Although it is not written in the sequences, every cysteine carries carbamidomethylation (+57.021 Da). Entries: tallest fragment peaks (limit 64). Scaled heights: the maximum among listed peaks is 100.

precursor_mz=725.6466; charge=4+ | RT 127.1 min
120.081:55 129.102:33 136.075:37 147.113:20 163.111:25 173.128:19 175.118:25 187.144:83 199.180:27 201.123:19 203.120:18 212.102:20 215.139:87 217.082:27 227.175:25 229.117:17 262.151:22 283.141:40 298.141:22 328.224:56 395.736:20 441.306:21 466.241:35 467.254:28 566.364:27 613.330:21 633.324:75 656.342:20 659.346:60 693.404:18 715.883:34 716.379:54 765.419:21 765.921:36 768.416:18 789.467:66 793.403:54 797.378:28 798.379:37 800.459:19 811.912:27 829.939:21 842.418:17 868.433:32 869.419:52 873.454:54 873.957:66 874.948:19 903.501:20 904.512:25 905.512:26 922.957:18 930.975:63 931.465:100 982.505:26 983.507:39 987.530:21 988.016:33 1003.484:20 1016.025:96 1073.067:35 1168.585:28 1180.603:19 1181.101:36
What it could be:
- TLLLVSELGLDSEVLPVRGDHPAAQNR (99%)
Modified residues: none; Molecular formula: C126H211N37O41; Monoisotopic mass: 2898.5563 Da; Mass error: +0.3 ppm; Matched intensity: 41%; Bonds covered: 15 of 26; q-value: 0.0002; Source protein: Protoporphyrinogen oxidase (PPOX, P50336); Residues: 71-97; Measured neutral mass: 2898.557 Da; Stretches of unproven order: T1-L2, S6-L8, P16-D20, P22-N26
Fragment annotation: 1016.025 y19(2+), 215.139 b2, 187.144 a2, 873.957 y16(2+)+i, 930.975 y17(2+), 659.346 y12(2+), 328.224 b3, 793.403 y7, 873.454 y16(2+), 716.379 y13(2+)+i, 765.921 y14(2+)+i, 1181.101 y22(2+)+i, 715.883 y13(2+), 175.118 y1, 765.419 y14(2+), 987.530 y18(2+), 441.306 b4, 829.939 y15(2+), 656.342 y6, 1180.603 y22(2+)
Likely also present: MVGGGGVGGGLLENANPLIYQR (3+, m/z 724.71): 466.241 y3, 789.467 y6, 842.418 b11, 903.501 y7

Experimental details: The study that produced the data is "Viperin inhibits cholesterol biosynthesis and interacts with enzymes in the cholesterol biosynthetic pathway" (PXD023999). The origin of the sample is Homo sapiens. Sample details: strain: HEK293T; material: cells; genotype: 3x-FLAG-viperin overexpression; treatment: anti-FLAG pull-down; extract: anti-FLAG immunoprecipitation. Digestion protease: trypsin. Run on Orbitrap Fusion, fragmented with HCD.